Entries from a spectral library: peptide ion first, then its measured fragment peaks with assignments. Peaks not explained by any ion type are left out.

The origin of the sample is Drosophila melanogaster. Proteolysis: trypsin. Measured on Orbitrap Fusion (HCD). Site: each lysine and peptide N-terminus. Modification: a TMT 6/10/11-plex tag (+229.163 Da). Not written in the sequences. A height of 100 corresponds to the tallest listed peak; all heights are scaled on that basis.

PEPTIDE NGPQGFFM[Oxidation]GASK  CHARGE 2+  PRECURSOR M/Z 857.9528
230.169	70	cleaved tag
316.217	11	a1
344.212	25	b1
373.239	4	a2
376.274	20	y1
401.233	17	b2
463.306	17	y2
498.286	4	b3
534.344	7	y3
591.364	23	y4
598.351	8	a4
626.344	15	b4
674.401	21	y5-CH4SO
683.365	12	b5
802.439	28	a6
821.470	20	y6-CH4SO
825.952	100	prec-CH4SO^2
830.434	20	b6
949.507	29	a7
968.538	7	y7-CH4SO
977.501	12	b7
1025.558	14	y8-CH4SO
1060.538	4	b8-CH4SO
1117.559	5	b9-CH4SO
1188.595	5	b10-CH4SO
1250.671	6	y10-CH4SO
1275.629	4	b11-CH4SO
1307.690	10	y11-CH4SO
Confidence: almost certain, 99%

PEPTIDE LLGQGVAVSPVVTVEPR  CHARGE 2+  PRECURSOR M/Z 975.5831
158.092	5	y1-NH3
169.133	5	internal PV-CO
175.119	18	y1
197.128	6	internal PV
201.123	4	internal VT
230.170	100	cleaved tag
254.161	4	y2-H2O
255.145	18	y2-NH3
272.171	94	y2
284.160	4	internal VSP
296.196	4	internal PVV
315.259	38	a1
343.254	67	b1
397.244	4	internal PVVT
399.257	3	internal VVTV
428.343	8	a2
456.338	30	b2
500.282	4	y4
513.359	20	b3
601.329	5	y5
613.422	11	a4
641.417	20	b4
698.439	28	b5
700.399	3	y6
769.512	11	a6
797.507	29	b6
868.544	28	b7
896.519	12	y8
939.618	3	a8
967.616	20	b8
983.551	15	y9
1036.634	5	b9-H2O
1054.643	18	b9
1082.619	7	y10
1083.621	7	y10 13C
1153.656	15	y11
1154.659	19	y11 13C
1252.716	4	y12
1253.726	5	y12 13C
1309.745	12	y13
1310.749	18	y13 13C
1494.825	14	y15
1495.827	23	y15 13C
1607.909	9	y16
1608.910	17	y16 13C
Confidence: almost certain, 99%

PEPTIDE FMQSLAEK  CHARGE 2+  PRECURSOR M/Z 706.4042
120.081	3	imm(F)
230.170	100	cleaved tag
260.106	2	internal MQ
347.138	2	internal MQS
349.243	17	a1
376.275	36	y1
377.238	33	b1
480.283	6	a2
487.307	2	y2-H2O
505.318	14	y2
508.278	19	b2
558.344	2	y3-H2O
576.355	21	y3
608.342	6	a3
636.337	18	b3
689.439	11	y4
695.374	5	a4
697.401	3	prec-H2O^2
697.895	6	prec-NH3^2
723.369	21	b4
776.471	19	y5
808.458	6	a5
818.442	4	b5-H2O
836.453	16	b5
886.520	2	y6-H2O
887.503	4	y6-NH3
904.529	10	y6
907.490	13	b6
1008.538	2	a7
1035.570	15	y7
1036.524	10	b7
Confidence: almost certain, 99%